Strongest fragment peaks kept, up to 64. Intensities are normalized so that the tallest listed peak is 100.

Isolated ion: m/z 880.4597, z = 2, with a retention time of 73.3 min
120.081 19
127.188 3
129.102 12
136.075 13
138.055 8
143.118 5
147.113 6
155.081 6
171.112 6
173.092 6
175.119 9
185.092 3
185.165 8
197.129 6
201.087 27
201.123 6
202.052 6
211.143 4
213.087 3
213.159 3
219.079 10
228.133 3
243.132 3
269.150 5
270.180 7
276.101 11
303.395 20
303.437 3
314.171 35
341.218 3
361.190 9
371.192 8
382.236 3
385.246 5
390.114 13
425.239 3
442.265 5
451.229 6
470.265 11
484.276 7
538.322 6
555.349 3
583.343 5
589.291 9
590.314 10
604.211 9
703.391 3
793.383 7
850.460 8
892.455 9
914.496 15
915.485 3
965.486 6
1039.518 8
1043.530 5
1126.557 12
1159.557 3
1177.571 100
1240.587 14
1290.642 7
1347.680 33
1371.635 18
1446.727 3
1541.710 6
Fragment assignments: 120.081 (F immonium), 129.102 (y1-H2O), 143.118 (internal GL-CO), 147.113 (y1), 171.112 (internal GL), 173.092 (a2), 185.092 (internal PD-CO), 185.165 (internal LV-CO), 201.087 (b2), 201.123 (internal SL), 211.143 (internal LP), 213.087 (internal PD), 213.159 (internal LV), 228.133 (internal IN), 243.132 (internal EL), 270.180 (internal LVG), 314.171 (b3), 442.265 (a5), 470.265 (b5), 555.349 (a6), 583.343 (b6), 589.291 (y10++), 590.314 (y5), 703.391 (y6), 850.460 (y7), 892.455 (b9-H2O), 965.486 (y8), 1039.518 (b10-H2O), 1159.557 (y10-H2O), 1177.571 (y10), 1290.642 (y11), 1347.680 (y12), 1446.727 (y13)
Suggested sequence: AELVGLPDDFINSLEK
Estimated probability: 0.99
Could also be: nothing close
Molecular formula: C79H126N18O27 | Monoisotopic mass: 1758.9040 Da | Error: +0.5 ppm | Matched intensity: 60% | Precursor neutral mass: 1758.905 Da | Residues the ladder does not order: A1-E2, P7-D8, N12-E15

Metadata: Enzyme used for proteolysis: trypsin. Fragmentation method: HCD.